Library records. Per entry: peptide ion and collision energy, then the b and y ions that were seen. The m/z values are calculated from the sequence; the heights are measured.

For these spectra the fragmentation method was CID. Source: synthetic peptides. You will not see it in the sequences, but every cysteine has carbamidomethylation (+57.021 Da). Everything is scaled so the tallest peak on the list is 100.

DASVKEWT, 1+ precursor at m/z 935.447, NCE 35
274.103,1.0 b3
373.172,8.0 b4
501.267,8.0 b5
563.282,18.0 y4
630.309,67.0 b6
662.351,6.0 y5
749.383,8.0 y6
816.389,100.0 b7
820.420,19.0 y7

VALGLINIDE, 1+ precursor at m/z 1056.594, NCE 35
341.218,2.0 b4
454.302,13.0 b5
490.214,2.0 y4
567.386,28.0 b6
603.298,8.0 y5
681.429,40.0 b7
716.383,2.0 y6
773.404,8.0 y7
794.513,100.0 b8
886.488,31.0 y8
909.540,42.0 b9

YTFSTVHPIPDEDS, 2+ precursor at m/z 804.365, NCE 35
265.118,2.0 b2
350.119,1.0 y3
499.219,2.0 b4
562.199,74.0 y5
572.295,1.0 b10++
600.266,1.0 b5
672.309,7.0 y12++
694.330,9.0 b12++
699.335,9.0 b6
722.833,2.0 y13++
751.844,17.0 b13++
772.336,10.0 y7
836.394,10.0 b7
909.395,14.0 y8
1008.463,6.0 y9
1046.531,100.0 b9
1109.511,8.0 y10
1143.583,2.0 b10
1196.543,10.0 y11
1258.610,5.0 b11
1343.611,8.0 y12
1387.653,4.0 b12

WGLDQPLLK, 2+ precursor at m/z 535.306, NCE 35
244.108,26.0 b2
260.197,13.0 y2
357.192,14.0 b3
373.281,4.0 y3
413.755,4.0 y7++
442.266,2.0 y8++
470.334,100.0 y4
472.219,35.0 b4
598.392,52.0 y5
600.278,11.0 b5
697.330,3.0 b6
713.419,60.0 y6
810.414,6.0 b7
826.503,41.0 y7
883.525,36.0 y8
923.499,15.0 b8

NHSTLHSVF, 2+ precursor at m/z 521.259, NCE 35
166.086,2.0 y1
252.109,4.0 b2
265.155,2.0 y2
277.140,2.0 b5++
345.670,4.0 b6++
389.186,11.0 b7++
438.720,22.0 b8++
464.238,100.0 y8++
489.246,4.0 y4
690.332,3.0 b6
703.377,2.0 y6
777.364,2.0 b7
790.409,5.0 y7

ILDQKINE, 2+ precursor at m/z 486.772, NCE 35
148.060,2.0 y1
227.175,27.0 b2
262.103,7.0 y2
342.202,6.0 b3
356.224,1.0 b6++
373.688,3.0 y6++
375.187,1.0 y3
413.245,4.0 b7++
430.230,7.0 y7++
470.261,7.0 b4
503.282,4.0 y4
598.356,3.0 b5
631.341,10.0 y5
711.440,12.0 b6
746.368,100.0 y6
825.483,8.0 b7
859.452,8.0 y7

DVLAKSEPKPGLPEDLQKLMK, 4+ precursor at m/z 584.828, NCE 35
215.103,9.0 b2
216.468,1.0 y5+++
254.163,1.0 y6+++
260.170,2.0 y4++
278.153,2.0 y2
324.199,2.0 y5++
328.187,5.0 b3
380.741,13.0 y6++
391.237,3.0 y3
399.224,5.0 b4
405.565,1.0 y10+++
420.727,2.0 b8++
424.572,2.0 y11+++
438.255,16.0 y7++
456.923,21.0 y12+++
484.774,3.0 b9++
487.936,1.0 b14+++
499.622,2.0 y13+++
502.776,3.0 y8++
519.332,8.0 y4
526.279,6.0 b15+++
527.319,7.0 b5
531.973,68.0 y14+++
533.301,6.0 b10++
551.302,12.0 y9++
561.811,6.0 b11++
563.973,6.0 b16+++
603.997,7.0 y16+++
606.660,2.0 b17+++
607.844,2.0 y10++
614.351,3.0 b6
618.353,3.0 b12++
636.355,7.0 y11++
646.696,7.0 y17+++
647.391,20.0 y5
649.358,3.0 b18+++
666.880,3.0 b13++
670.375,41.0 y18+++
684.881,100.0 y12++
687.053,7.0 b19+++
708.070,98.0 y19+++
730.733,7.0 b20+++
731.401,10.0 b14++
743.393,23.0 b7
748.929,3.0 y13++
760.475,5.0 y6
788.914,24.0 b15++
797.455,5.0 y14++
840.446,2.0 b8
845.457,1.0 b16++
875.502,5.0 y7
905.493,13.0 y16++
909.486,5.0 b17++
968.541,4.0 b9
969.540,3.0 y17++
973.533,3.0 b18++
1004.544,2.0 y8
1101.597,7.0 y9

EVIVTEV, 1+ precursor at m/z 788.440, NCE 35
229.118,4.0 b2
247.129,1.0 y2
342.202,15.0 b3
348.177,6.0 y3
441.271,30.0 b4
447.245,17.0 y4
542.318,31.0 b5
560.329,14.0 y5
671.361,100.0 b6

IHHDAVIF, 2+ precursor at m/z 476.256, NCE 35
166.086,12.0 y1
279.170,17.0 y2
337.174,5.0 b6++
393.716,100.0 b7++
574.273,3.0 b5
673.342,39.0 b6
786.426,32.0 b7